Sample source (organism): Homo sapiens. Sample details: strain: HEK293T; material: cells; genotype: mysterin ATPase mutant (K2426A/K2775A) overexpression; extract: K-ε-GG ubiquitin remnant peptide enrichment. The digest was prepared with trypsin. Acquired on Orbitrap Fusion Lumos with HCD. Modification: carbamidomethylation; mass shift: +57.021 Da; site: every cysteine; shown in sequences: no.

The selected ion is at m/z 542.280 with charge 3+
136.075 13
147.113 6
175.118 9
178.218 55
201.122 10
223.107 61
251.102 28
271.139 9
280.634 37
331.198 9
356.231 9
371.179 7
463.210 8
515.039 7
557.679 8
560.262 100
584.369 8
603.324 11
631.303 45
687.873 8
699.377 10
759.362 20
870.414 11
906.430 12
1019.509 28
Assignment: SYIK(gg)LFQAPCQR [99%]
Formula: C72H113N21O20S
Theoretical neutral mass: 1623.8191 Da
Cleavages seen: 8 of 11
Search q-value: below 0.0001
Neutral mass: 1623.818 Da
Identified fragments: imm. Y 136.075, y1 175.118, a2 223.107, b2 251.102, y4^2 280.634, int IK(gg) 356.231, y3 463.210, y4 560.262, y5 631.303, y10^2 687.873, y6 759.362, y7 906.430, y8 1019.509